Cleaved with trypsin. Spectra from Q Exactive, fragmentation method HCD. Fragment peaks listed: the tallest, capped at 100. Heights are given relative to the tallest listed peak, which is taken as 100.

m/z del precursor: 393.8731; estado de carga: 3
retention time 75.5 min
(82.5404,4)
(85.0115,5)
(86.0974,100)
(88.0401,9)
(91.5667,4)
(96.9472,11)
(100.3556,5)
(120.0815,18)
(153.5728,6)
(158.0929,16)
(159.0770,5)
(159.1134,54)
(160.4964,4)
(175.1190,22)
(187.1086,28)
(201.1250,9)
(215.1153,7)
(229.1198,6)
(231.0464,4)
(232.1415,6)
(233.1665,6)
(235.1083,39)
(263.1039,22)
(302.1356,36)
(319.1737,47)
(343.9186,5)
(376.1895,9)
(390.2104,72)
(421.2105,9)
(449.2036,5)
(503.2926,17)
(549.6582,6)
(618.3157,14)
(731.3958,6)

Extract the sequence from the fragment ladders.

Precursor m/z 393.8731, charge 3+, neutral mass 1178.597 Da.

y ladder, read from the C-terminal end, beginning with water plus a proton (19.018):
y1 175.1190: +156.1012 = R
y2 232.1415: +57.0225 = G
y3 319.1737: +87.0322 = S
y4 390.2104: +71.0367 = A
y5 503.2926: +113.0822 = L/I
y6 618.3157: +115.0231 = D
y7 731.3958: +113.0801 = L/I
Spacing between the final y ion and MH+: 448.21 = a gap that this step does not resolve

Reading the b ions from the N-terminus, with a proton (1.007) as the start:
b2 187.1086: +186.1013 = a gap (could be S + V, in either order)
b3 302.1356: +115.0270 = D
b4 449.2036: +147.0680 = F

These steps get as far as <gap 186.1013>DFLDLASGR, leaving the gaps open. Read L as L or I.

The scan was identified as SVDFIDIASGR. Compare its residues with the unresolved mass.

186.1013: SV, 186.100 by calculation
The whole peptide comes to 1178.593 Da, against 1178.597 measured.

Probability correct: 99%
Labelled peaks: 175.1190 (y1); 232.1415 (y2); 319.1737 (y3); 390.2104 (y4); 503.2926 (y5); 618.3157 (y6); 731.3958 (y7); 187.1086 (b2); 302.1356 (b3); 449.2036 (b4); 158.0929 (y1-NH3); 215.1153 (y2-NH3); 159.1134 (a2); 421.2105 (a4); 159.0770 (internal AS); 201.1250 (internal ID-CO); 229.1198 (internal ID); 235.1083 (internal DF-CO); 263.1039 (internal DF); 376.1895 (internal DFI); 86.0974 (immonium L/I); 88.0401 (immonium D); 120.0815 (immonium F)